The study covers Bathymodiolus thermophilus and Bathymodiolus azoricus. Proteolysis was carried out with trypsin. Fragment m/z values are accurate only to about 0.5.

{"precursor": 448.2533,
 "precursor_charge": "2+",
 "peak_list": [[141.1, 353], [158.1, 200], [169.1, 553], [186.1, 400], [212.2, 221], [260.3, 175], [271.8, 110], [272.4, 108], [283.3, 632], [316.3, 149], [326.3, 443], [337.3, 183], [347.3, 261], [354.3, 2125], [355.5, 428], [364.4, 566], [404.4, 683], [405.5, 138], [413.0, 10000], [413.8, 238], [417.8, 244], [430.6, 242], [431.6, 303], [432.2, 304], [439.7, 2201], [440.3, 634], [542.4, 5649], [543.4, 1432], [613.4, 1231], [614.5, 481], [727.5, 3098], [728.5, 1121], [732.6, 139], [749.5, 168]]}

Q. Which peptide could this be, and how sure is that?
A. APNAPANLK
Match confidence: 0.99

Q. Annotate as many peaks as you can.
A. 260.3: y2+, 542.4: y5+, 613.4: y6+, 727.5: y7+, 364.4: y7++, 413.0: y8++, 169.1: b2+, 283.3: b3+, 354.3: b4+, 749.5: b8+, 141.1: a2+, 326.3: a4+, 439.7: precursor-H2O++, 355.5: b4+ M+1, 543.4: y5+ M+1, 614.5: y6+ M+1, 728.5: y7+ M+1

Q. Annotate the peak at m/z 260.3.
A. The ion observed at m/z 260.3 is y2+. It represents the last 2 residues (LK), charge 1+.

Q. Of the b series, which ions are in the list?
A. b2, b3, b4 and b8.

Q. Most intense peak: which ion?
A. At m/z 413.0 the ion is y8++, which denotes the last 8 residues (PNAPANLK), charge 2+.

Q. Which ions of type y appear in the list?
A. y2, y5, y6, y7 and y8.